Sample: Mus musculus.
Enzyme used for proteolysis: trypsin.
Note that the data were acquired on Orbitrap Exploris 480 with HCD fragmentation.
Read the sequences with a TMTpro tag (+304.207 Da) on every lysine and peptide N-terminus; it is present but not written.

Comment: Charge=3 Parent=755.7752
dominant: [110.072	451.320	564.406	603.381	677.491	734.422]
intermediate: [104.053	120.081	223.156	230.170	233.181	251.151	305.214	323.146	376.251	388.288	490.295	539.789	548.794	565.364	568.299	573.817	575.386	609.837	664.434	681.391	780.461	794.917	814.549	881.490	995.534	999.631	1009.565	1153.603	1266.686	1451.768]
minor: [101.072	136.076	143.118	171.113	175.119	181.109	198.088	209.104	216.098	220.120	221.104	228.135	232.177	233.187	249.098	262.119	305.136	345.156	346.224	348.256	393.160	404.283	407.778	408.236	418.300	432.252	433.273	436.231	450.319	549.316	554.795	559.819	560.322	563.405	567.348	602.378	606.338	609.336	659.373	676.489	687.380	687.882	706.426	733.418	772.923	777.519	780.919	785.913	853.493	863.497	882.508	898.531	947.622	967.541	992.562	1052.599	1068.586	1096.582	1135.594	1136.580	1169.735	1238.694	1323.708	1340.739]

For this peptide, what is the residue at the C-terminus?
Lysine, written K.

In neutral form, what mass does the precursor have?
2264.304 Da, which is the difference m/z − 1.00728 multiplied by 3.

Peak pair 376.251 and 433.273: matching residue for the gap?
Taking the difference yields 57.022, in agreement with glycine (G), residue mass 57.021.

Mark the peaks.
101.072: imm(Q) | 104.053: imm(M) | 110.072: imm(H) | 120.081: imm(F) | 143.118: internal GL-CO | 171.113: internal GL | 198.088: internal NT-H2O | 216.098: internal NT | 223.156: internal HI-CO | 228.135: internal GGL | 251.151: internal HI | 262.119: internal FN | 305.214: cleaved tag | 323.146: internal GQH | 348.256: a1 | 376.251: b1 | 393.160: internal MFN | 407.778: y4++ | 433.273: b2 | 436.231: internal IGQH | 451.320: y1 | 490.295: b3 | 564.406: y2 | 575.386: a4 | 603.381: b4 | 677.491: y3 | 706.426: a5 | 734.422: b5 | 785.913: b13-H2O++ | 794.917: b13++ | 814.549: y4 | 853.493: a6 | 881.490: b6 | 967.541: a7 | 995.534: b7 | 999.631: y6 | 1068.586: a8 | 1096.582: b8 | 1135.594: b9-H2O | 1136.580: b9-NH3 | 1153.603: b9 | 1169.735: y8 | 1238.694: a10 | 1266.686: b10 | 1323.708: b11 | 1451.768: b12

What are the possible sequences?
AGGLMFNTGIGQHILK (0.99)

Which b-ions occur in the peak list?
b1, b2, b3, b4, b5, b6, b7, b8, b9, b10, b11, b12 and b13.

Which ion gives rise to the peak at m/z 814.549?
The peak at m/z 814.549 comes from y4, that is, the last 4 residues (HILK), charge 1+.